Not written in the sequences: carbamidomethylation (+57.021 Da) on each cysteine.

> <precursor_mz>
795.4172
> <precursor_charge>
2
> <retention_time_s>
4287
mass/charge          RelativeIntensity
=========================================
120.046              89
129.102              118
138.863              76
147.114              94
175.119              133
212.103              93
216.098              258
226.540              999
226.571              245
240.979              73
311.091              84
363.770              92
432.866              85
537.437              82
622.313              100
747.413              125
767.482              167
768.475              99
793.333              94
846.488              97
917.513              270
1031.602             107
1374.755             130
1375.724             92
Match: SQADGTLAVTFPNIR
Match probability: 90%
Modified residues: none
Error: -0.7 ppm
Share of listed intensity explained: 27%
Cleavages seen: 5 of 14
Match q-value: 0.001
Source protein: Peptidase S9 prolyl oligopeptidase catalytic domain-containing protein (FOMPIDRAFT_1029615, S8EA37)
Explained peaks: 175.119: y(1) | 216.098: b(2) | 747.413: y(6) | 846.488: y(7) | 917.513: y(8) | 1374.755: y(13)

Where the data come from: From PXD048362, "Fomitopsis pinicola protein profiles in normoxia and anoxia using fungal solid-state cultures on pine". Taxon: Fomitopsis pinicola. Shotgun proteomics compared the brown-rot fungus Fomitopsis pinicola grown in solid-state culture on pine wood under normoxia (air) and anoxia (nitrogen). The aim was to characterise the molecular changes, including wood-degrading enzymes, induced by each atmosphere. The protease used was trypsin. Recorded on Orbitrap Exploris 480.